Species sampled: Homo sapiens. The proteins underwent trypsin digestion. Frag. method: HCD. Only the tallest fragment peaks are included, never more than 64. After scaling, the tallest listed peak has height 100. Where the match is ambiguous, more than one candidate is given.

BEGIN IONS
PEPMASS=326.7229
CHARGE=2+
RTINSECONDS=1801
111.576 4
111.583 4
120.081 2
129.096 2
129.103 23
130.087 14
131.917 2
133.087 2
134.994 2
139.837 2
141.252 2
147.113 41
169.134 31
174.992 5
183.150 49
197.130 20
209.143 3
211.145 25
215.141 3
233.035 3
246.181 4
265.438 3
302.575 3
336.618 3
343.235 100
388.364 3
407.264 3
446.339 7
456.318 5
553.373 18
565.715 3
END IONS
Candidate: VPIPVK 95%
Monoisotopic mass: 651.4319 Da; Error: -1.1 ppm; Bond coverage: 5 of 5; Measured neutral mass: 651.431 Da
Peak identities: y1 147.113; y2 246.181; y3 343.235; y4 456.318; y5 553.373; b2 197.130; b4 407.264; y1-18 129.103; y1-17 130.087; a2 169.134; internal-PI-28 183.150; internal-PI 211.145